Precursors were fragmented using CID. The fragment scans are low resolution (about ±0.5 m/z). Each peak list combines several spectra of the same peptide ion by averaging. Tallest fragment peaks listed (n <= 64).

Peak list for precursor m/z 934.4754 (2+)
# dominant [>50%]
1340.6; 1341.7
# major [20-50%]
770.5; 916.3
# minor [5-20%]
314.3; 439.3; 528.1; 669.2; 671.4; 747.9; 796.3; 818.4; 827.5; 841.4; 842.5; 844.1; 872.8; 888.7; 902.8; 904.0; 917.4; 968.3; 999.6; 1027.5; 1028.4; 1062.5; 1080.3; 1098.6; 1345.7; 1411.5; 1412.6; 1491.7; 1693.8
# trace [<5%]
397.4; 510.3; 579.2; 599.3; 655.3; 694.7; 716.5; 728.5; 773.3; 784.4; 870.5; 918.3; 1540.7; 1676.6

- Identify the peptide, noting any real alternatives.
  1) TIIEAPEDASATYFAIR (0.99)

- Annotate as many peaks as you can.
  y12 = 1340.6, y12 13C = 1341.7, y6 = 770.5, b11-18 = 1080.3, y7 = 841.4, y15^2 = 827.5, b5 = 528.1, y5 = 669.2, y9 = 999.6, y13 = 1411.5, b10 = 1027.5, b11 = 1098.6, y15-18^2 = 818.4, b16 = 1693.8, b14-18 = 1491.7, y7 13C = 842.5, b10 13C = 1028.4, b4-18 = 439.3, y14 = 1540.7, b5-18 = 510.3

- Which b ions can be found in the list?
  b5, b10, b11 and b16.

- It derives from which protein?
  Probable sterol O-acyltransferase 2 (are2, Q9UU82), residues 297 to 313.

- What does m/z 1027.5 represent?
  The ion observed at m/z 1027.5 is b10. It represents the first 10 residues (TIIEAPEDAS), charge 1+.